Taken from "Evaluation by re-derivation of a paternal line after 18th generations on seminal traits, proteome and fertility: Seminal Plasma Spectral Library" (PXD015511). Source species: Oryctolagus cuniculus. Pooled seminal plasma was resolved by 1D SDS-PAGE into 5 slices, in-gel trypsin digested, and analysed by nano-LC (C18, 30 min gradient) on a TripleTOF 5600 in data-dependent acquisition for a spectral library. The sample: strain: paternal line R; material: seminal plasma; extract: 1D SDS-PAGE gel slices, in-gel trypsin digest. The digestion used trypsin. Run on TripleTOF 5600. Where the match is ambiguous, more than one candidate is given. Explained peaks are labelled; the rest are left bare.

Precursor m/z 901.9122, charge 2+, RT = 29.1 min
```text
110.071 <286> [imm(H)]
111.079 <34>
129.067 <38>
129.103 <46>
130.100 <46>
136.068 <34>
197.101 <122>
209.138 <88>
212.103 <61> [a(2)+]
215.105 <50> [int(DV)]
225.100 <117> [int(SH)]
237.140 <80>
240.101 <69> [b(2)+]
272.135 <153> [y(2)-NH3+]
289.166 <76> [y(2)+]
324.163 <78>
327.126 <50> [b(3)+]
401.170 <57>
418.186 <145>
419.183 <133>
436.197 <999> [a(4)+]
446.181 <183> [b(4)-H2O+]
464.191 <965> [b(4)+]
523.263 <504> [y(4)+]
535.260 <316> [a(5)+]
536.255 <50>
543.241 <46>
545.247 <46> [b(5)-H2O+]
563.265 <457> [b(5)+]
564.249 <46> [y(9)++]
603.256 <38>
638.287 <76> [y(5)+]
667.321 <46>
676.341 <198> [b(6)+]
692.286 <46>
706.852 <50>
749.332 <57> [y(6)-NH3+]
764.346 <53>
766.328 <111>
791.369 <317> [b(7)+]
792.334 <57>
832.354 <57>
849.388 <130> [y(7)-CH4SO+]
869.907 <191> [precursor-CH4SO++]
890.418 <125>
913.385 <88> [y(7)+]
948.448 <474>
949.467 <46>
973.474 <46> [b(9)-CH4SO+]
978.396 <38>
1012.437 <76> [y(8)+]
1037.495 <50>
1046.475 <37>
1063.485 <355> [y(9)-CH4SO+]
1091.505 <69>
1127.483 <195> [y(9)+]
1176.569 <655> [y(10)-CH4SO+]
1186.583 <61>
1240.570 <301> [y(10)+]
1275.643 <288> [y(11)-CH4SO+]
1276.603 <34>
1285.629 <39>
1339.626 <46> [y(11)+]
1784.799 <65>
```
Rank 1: (-17.03)-QQSHVLDVM(+15.99)QDSFNR
Confidence: high, 99%
PTMs: cyclisation to pyroglutamate on the N-terminus and oxidation on M9
Chemical formula: C75H115N23O27S
Calculated monoisotopic mass: 1801.8053 Da
Bonds covered: 10 of 14
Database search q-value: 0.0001
Protein's organism: Oryctolagus cuniculus
Measured neutral mass: 1801.810 Da
Stretches of unproven order: Q1-Q2, M9-Q10, S12-F13, N14-R15